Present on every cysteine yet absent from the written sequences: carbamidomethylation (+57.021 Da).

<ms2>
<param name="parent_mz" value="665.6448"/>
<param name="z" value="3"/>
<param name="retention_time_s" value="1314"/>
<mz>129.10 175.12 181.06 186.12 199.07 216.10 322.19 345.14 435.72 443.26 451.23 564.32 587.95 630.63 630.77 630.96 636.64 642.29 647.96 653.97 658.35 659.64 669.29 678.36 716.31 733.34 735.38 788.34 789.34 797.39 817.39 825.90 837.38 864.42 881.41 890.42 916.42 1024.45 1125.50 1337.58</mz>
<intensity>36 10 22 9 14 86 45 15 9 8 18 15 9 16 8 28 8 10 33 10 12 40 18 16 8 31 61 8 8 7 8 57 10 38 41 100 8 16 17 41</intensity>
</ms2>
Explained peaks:
175.12  y1
186.12  GK internal
199.07  b2-NH3
216.10  b2
322.19  y2
345.14  b3
435.72  b8²⁺
443.26  EGKK internal
451.23  y3
564.32  y4
630.77  b11²⁺
636.64  y16³⁺
658.35  b6
659.64  p-H2O³⁺
669.29  y11²⁺
678.36  y5
716.31  b13²⁺
733.34  y12²⁺
735.38  y6
797.39  y13²⁺
817.39  y14-NH3²⁺
825.90  y14²⁺
837.38  b15²⁺
864.42  y7
881.41  y15-H2O²⁺
890.42  y15²⁺
1024.45  y8
1125.50  y9
1337.58  y11
Possible identities:
- SQEGKKPDTCEGNLEFR [firm]
PTMs: only the fixed ones
Molecular formula: C82H131N25O31S
Cleavages seen: 15 of 16
Order not shown by the fragments: P7-D8

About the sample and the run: Recorded for this sample: run type: standard. Peptides were fragmented with HCD. These are synthetic peptides, not a digest.